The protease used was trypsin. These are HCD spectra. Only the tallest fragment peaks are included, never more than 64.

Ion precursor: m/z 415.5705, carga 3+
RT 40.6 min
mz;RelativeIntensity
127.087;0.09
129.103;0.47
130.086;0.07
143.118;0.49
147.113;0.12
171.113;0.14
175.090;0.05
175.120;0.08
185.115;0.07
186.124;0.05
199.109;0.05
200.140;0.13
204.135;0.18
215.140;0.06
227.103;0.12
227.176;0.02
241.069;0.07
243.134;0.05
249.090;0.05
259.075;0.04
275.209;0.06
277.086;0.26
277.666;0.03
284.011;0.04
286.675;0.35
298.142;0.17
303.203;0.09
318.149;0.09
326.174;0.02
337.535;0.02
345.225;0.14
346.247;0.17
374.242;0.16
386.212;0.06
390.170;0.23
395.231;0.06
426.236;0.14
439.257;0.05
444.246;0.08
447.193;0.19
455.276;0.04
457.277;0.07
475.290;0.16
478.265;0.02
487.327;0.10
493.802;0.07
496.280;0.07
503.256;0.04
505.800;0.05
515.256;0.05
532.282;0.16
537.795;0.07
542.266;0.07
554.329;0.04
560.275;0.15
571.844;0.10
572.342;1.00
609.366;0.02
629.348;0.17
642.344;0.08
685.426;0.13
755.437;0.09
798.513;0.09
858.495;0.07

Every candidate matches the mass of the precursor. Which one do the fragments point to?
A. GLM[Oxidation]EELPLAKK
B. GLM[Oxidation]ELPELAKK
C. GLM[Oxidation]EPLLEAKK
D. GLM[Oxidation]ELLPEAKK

Option D, GLM[Oxidation]ELLPEAKK.

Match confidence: firm, 99%
Assigned peaks:
  147.11 y1
  275.21 y2
  346.25 y3
  475.29 y4
  572.34 y5
  286.68 y5 2+
  685.43 y6
  798.51 y7
  537.80 y9 2+
  171.11 b2
  318.15 b3
  447.19 b4
  560.28 b5
  129.10 y1-H2O
  130.09 y1-NH3
  457.28 y4-H2O
  554.33 y5-H2O
  277.67 y5-H2O 2+
  455.28 y8-H2O 2+
  505.80 y9-CH4SO 2+
  496.28 b5-CH4SO
  542.27 b5-H2O
  609.37 b6-CH4SO
  143.12 a2
  532.28 a5
  199.11 internal-PE-CO
  200.14 internal-AK
  215.14 internal-EL-CO
  227.10 internal-PE
  227.18 internal-LL
  243.13 internal-EL
  249.09 internal-M[Oxidation]E-CO
  259.08 internal-M[Oxidation]E-H2O
  277.09 internal-M[Oxidation]E
  298.14 internal-PEA
  390.17 internal-LM[Oxidation]E
  426.24 internal-PEAK
  503.26 internal-LM[Oxidation]EL